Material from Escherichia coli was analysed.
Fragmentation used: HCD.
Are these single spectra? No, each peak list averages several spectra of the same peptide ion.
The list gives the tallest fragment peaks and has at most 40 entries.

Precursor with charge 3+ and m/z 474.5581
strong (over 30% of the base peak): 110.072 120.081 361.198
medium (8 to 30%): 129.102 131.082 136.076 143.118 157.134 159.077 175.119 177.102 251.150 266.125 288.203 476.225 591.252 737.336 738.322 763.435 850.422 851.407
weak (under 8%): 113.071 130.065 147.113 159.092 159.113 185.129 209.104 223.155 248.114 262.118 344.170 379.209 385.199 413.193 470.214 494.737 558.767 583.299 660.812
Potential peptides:
  TGFGAHLFN(deam)DWR (prob. 99%)
Modifications: deamidation on N9 | Theoretical neutral mass: 1420.6524 Da | Bonds covered: 10 of 11 | Protein match: 3-isopropylmalate dehydratase small subunit (leuD, P30126) | Location: 37-48 | Organism: Escherichia coli | Residues the ladder does not order: G4-A5
Fragment assignments:
  361.198 y2
  120.081 Imm-F
  110.072 Imm-H
  131.082 a2
  175.119 y1
  159.077 b2
  738.322 y5
  266.125 internal GAH
  851.407 y6
  476.225 y3
  591.252 y4
  251.150 internal HL
  494.737 y7^2
  262.118 internal GFG
  223.155 internal HL-CO
  413.193 internal FGAH
  159.092 Imm-W
  379.209 internal GAHL
  344.170 y2-NH3
  558.767 y9^2
  660.812 y11^2
  209.104 internal AH